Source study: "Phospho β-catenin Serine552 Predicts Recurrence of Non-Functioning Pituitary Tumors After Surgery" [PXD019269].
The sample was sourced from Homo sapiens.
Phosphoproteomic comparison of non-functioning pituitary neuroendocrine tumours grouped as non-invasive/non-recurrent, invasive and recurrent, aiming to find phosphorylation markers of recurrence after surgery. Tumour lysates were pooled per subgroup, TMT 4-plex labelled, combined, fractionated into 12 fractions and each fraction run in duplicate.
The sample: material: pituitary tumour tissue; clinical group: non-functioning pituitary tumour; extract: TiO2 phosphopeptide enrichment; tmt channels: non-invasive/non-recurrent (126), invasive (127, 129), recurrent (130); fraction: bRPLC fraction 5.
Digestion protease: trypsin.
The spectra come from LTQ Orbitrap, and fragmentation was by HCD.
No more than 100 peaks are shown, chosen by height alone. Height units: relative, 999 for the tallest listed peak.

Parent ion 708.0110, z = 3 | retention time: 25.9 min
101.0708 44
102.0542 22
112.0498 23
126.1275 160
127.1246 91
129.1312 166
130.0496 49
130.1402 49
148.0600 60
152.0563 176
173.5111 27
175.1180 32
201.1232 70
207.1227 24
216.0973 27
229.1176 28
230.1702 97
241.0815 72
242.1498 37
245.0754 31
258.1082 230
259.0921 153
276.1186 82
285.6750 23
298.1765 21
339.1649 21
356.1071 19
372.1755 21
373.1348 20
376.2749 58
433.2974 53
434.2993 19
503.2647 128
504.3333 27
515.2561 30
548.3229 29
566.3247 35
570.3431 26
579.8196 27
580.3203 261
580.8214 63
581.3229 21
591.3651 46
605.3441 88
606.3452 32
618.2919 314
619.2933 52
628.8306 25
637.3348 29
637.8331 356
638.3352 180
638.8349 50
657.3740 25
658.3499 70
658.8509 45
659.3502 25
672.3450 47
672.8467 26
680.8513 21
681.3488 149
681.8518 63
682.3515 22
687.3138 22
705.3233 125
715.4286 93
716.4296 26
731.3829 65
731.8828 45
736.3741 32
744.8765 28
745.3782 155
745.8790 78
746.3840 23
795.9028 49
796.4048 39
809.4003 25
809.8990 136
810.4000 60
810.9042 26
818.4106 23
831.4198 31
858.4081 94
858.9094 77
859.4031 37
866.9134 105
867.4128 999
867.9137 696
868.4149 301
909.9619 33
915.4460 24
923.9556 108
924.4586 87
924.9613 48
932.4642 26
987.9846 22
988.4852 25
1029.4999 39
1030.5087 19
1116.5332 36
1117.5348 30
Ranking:
#1 [+229.1629]-GTDDSPK[+229.1629]DSQEDLQE	very high
Elemental formula: C81[13C]8H142N20[15N]2O37
Calculated mass: 2121.0115 Da
Bonds covered: 11 of 14
Termini: one end was not made by the enzyme
Marked peaks: 148.0600 = y(1) | 276.1186 = y(2) | 503.2647 = b(3) | 618.2919 = b(4) | 705.3233 = b(5) | 580.3203 = b(7) 2+ | 637.8331 = b(8) 2+ | 681.3488 = b(9) 2+ | 745.3782 = b(10) 2+ | 809.8990 = b(11) 2+ | 867.4128 = b(12) 2+ | 923.9556 = b(13) 2+ | 987.9846 = b(14) 2+ | 130.0496 = y(1)-H2O | 258.1082 = y(2)-H2O | 259.0921 = y(2)-NH3 | 372.1755 = y(3)-NH3 | 687.3138 = b(5)-H2O | 628.8306 = b(8)-H2O 2+ | 672.3450 = b(9)-H2O 2+ | 736.3741 = b(10)-H2O 2+ | 858.4081 = b(12)-H2O 2+ | 915.4460 = b(13)-NH3 2+ | 201.1232 = internal DL-CO | 216.0973 = internal SQ | 229.1176 = internal DL | 242.1498 = internal LQ | 245.0754 = internal ED | 373.1348 = internal QED | 570.3431 = internal PK[+229.1629]D | 657.3740 = internal DSPK[+229.1629] | 101.0708 = immonium Q | 102.0542 = immonium E | 230.1702 = intact tag | 126.1275 = tag reporter | 127.1246 = tag reporter | 129.1312 = tag reporter | 130.1402 = tag reporter | 580.8214 = b(7) 2+ isotope | 581.3229 = b(7) 2+ 2nd isotope | 619.2933 = b(4) isotope | 638.3352 = b(8) 2+ isotope | 638.8349 = b(8) 2+ 2nd isotope | 672.8467 = b(9)-H2O 2+ isotope | 681.8518 = b(9) 2+ isotope | 682.3515 = b(9) 2+ 2nd isotope | 745.8790 = b(10) 2+ isotope | 746.3840 = b(10) 2+ 2nd isotope | 810.4000 = b(11) 2+ isotope | 810.9042 = b(11) 2+ 2nd isotope | 858.9094 = b(12)-H2O 2+ isotope | 867.9137 = b(12) 2+ isotope | 868.4149 = b(12) 2+ 2nd isotope | 924.4586 = b(13) 2+ isotope | 924.9613 = b(13) 2+ 2nd isotope | 988.4852 = b(14) 2+ isotope